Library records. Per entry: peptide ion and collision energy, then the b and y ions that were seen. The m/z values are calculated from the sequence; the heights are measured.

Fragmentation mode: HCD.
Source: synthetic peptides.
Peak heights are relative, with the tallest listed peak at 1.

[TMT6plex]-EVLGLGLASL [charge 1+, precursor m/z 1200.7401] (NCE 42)
219.134	0.010 y2
359.213	1.000 b1
458.281	0.490 b2
571.365	0.220 b3
628.387	0.320 b4
741.471	0.070 b5
798.492	0.100 b6
911.576	0.010 b7

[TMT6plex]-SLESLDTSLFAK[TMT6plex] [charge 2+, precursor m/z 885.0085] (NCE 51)
317.202	1.000 b1
376.276	0.190 y1
430.286	0.370 b2
447.313	0.140 y2
559.329	0.560 b3
594.381	0.060 y3
646.361	0.310 b4
707.465	0.010 y4
759.445	0.060 b5
874.472	0.240 b6
975.520	0.040 b7
1062.552	0.010 b8

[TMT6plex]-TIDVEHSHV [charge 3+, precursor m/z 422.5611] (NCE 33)
118.086	0.060 y1
240.122	0.100 y4(2+)
255.145	0.210 y2
304.643	0.020 y5(2+)
331.218	0.170 b1
342.177	0.160 y3
354.177	0.040 y6(2+)
444.302	0.230 b2
462.753	0.060 b6(2+)
479.236	0.140 y4
506.269	0.050 b7(2+)
559.329	1.000 b3
574.799	0.030 b8(2+)
608.279	0.100 y5
658.397	0.160 b4
707.347	0.020 y6
787.440	0.130 b5
822.374	0.020 y7
924.499	0.020 b6
1011.531	0.020 b7

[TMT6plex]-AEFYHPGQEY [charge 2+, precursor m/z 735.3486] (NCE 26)
182.081	0.030 y1
301.207	0.020 b1
311.124	0.020 y2
430.250	0.070 b2
439.224	0.100 b5(2+)
487.750	0.010 b6(2+)
496.204	0.010 y4
516.261	0.080 b7(2+)
577.318	0.150 b3
580.290	0.230 b8(2+)
593.257	0.700 y5
644.812	0.350 b9(2+)
730.315	0.040 y6
740.382	0.580 b4
877.441	1.000 b5
1031.515	0.030 b7
1040.447	0.010 y8

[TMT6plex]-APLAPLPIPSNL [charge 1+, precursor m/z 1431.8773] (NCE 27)
301.207	0.130 b1
398.260	0.020 b2
430.230	0.290 y4
511.344	0.160 b3
582.381	0.700 b4
640.366	0.330 y6
679.434	0.060 b5
753.451	0.010 y7
792.518	1.000 b6
850.503	0.420 y8
889.571	0.030 b7
921.540	0.140 y9
1002.655	0.990 b8
1131.677	0.530 y11
1186.740	0.040 b10
1300.783	0.080 b11

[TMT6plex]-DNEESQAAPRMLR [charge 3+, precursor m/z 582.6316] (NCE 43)
175.119	1.000 y1
288.203	0.110 y2
336.702	0.140 y5(2+)
345.197	0.320 b1
372.221	0.080 y6(2+)
407.739	0.060 y7(2+)
419.243	0.170 y3
459.240	0.520 b2
471.769	0.060 y8(2+)
515.285	0.280 y9(2+)
579.806	0.130 y10(2+)
588.283	0.970 b3
644.327	0.050 y11(2+)
664.326	0.120 b10(2+)
672.397	0.070 y5
701.349	0.300 y12(2+)
717.325	0.660 b4
729.846	0.040 b11(2+)
743.435	0.050 y6
804.357	0.300 b5
814.472	0.040 y7
932.416	0.130 b6
1003.453	0.080 b7
1029.562	0.030 y9
1074.490	0.040 b8

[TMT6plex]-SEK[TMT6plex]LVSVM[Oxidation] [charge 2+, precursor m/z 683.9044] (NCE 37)
166.053	0.110 y1
265.122	0.020 y2
317.202	0.040 b1
352.154	0.010 y3
446.245	0.100 b2
458.797	0.450 b4(2+)
508.331	0.730 b5(2+)
551.847	1.000 b6(2+)
601.381	0.270 b7(2+)
803.503	0.070 b3
916.587	0.110 b4
921.564	0.010 y6
1015.655	0.120 b5
1102.687	0.060 b6